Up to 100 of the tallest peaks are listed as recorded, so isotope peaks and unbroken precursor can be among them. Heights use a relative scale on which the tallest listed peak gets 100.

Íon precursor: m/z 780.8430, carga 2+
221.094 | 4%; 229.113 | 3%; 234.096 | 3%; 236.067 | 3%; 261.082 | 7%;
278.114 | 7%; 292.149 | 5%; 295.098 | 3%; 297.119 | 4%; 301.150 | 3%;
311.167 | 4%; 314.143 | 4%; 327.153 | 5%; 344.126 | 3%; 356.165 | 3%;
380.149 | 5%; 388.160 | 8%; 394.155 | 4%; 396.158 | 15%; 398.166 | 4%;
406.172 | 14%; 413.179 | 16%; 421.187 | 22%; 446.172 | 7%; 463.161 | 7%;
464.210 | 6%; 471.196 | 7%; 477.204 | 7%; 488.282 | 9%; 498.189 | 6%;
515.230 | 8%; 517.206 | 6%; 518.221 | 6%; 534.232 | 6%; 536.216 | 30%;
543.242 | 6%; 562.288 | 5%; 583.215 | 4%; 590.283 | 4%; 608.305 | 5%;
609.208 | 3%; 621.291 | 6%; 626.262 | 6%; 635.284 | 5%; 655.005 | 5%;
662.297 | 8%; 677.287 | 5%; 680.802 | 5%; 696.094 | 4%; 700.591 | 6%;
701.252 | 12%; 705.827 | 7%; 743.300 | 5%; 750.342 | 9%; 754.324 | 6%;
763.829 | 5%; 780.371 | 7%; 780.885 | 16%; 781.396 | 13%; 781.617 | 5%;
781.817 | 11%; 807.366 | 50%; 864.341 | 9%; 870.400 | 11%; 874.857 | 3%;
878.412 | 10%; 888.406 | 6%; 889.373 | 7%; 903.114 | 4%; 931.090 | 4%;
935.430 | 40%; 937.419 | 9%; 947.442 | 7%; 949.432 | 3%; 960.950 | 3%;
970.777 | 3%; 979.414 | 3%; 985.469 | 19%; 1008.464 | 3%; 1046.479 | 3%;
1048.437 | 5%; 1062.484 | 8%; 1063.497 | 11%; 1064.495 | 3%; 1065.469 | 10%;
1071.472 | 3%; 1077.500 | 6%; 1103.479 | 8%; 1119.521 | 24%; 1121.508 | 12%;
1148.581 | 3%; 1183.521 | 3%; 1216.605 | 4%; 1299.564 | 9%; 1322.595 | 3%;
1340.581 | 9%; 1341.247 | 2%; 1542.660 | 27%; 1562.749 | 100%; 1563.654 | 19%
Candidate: GYGYGQGAGTLN[+0.9840]MDR
Estimated confidence: 99%
Elemental formula: C65H97N19O24S
Monoisotopic mass: 1559.6675 Da
Error: +2.6 ppm
Intensity explained: 28%
Bonds covered: 9 of 14
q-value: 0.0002
Protein match: Cysteine and glycine-rich protein 2 (CSRP2, Q16527)
Organism: Homo sapiens
Neutral mass: 1559.671 Da
Interpreted peaks:
807.37,y7
935.43,y9
536.22,y4
421.19,y3
406.17,int GYGQ
1063.50,y10
878.41,y8
750.34,y6
1340.58,y13
662.30,y13-NH3^2+
1103.48,y11-NH3
278.11,b3
498.19,b5
626.26,b6
754.32,b8
221.09,b2
1322.60,y13-H2O
1008.46,b11-NH3
1046.48,y10-NH3
1064.50,y10 M+1

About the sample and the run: This sample is of Homo sapiens origin. Cleavage enzyme: trypsin. Instrument of acquisition: timsTOF Pro. Where isotope peaks gave a fragment's charge, it was converted to its singly charged m/z.